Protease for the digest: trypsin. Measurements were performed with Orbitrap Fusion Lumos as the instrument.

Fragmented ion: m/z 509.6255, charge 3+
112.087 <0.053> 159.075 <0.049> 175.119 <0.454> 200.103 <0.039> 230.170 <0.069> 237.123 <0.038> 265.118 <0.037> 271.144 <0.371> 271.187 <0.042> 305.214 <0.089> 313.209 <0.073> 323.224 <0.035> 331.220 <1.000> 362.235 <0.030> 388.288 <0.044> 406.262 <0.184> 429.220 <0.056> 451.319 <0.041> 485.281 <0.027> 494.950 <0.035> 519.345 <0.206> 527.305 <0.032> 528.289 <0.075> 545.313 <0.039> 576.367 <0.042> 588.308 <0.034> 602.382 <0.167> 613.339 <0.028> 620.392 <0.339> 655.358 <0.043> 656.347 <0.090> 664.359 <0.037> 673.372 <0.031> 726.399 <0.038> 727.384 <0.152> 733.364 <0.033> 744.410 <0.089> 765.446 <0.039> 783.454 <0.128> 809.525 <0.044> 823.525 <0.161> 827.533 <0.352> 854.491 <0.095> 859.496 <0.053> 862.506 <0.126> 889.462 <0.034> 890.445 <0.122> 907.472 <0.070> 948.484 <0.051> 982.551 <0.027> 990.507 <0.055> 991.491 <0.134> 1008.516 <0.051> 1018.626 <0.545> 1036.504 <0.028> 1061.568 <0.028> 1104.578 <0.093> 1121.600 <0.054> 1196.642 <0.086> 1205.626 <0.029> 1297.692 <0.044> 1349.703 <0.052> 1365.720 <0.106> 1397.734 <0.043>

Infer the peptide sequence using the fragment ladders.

Precursor at m/z 509.6255 and 3+, hence neutral mass 1525.855 Da.

Stepping through the y ions from the C-terminus, beginning from water plus a proton (19.018):
y1 175.119: +156.101 = R
y2 331.220: +156.101 = R
y4 545.313: +214.093 = a gap (could be D + V, in either order)
y5 673.372: +128.059 = Q
y6 744.410: +71.038 = A
y7 907.472: +163.062 = Y
y8 1008.516: +101.044 = T
y9 1121.600: +113.084 = L/I
From the last y ion to the intact peptide (MH+): 405.26 = T with the terminal +304.21

Take a proton (1.007) as the start and read the b series from the N-terminus:
b1 406.262: +405.255 = T with the terminal +304.21
b2 519.345: +113.083 = L/I
b3 620.392: +101.047 = T
b4 783.454: +163.062 = Y
b5 854.491: +71.037 = A
b6 982.551: +128.060 = Q
b8 1196.642: +214.091 = a gap (could be D + V, in either order)
Step from the last b ion to MH+ less water: 312.21 = maybe R + R

Result: (+304.21)-TLTYAQ[gap 214.091]RR, incomplete where a mass is shown. Each L may be isoleucine.

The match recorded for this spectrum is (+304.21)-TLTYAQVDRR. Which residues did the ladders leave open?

214.091 Da is VD, whose residues add up to 214.095.
Its calculated mass is 1525.854 Da, and the precursor gives 1525.855.

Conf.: confident, 99%
Interpreted peaks: 112.09 [imm. R-NH3]; 175.12 [y1]; 200.10 [int(AQ)]; 237.12 [int(TY-CO)]; 265.12 [int(TY)]; 305.21 [whole tag]; 313.21 [y2-H2O]; 331.22 [y2]; 406.26 [b1]; 429.22 [y3-NH3]; 519.35 [b2]; 527.31 [y4-H2O]; 528.29 [y4-NH3]; 545.31 [y4]; 602.38 [b3-H2O]; 620.39 [b3]; 655.36 [y5-H2O]; 656.35 [y5-NH3]; 673.37 [y5]; 726.40 [y6-H2O]; 727.38 [y6-NH3]; 744.41 [y6]; 765.45 [b4-H2O]; 783.45 [b4]; 854.49 [b5]; 889.46 [y7-H2O]; 890.45 [y7-NH3]; 907.47 [y7]; 982.55 [b6]; 990.51 [y8-H2O]; 991.49 [y8-NH3]; 1008.52 [y8]; 1104.58 [y9-NH3]; 1121.60 [y9]; 1196.64 [b8]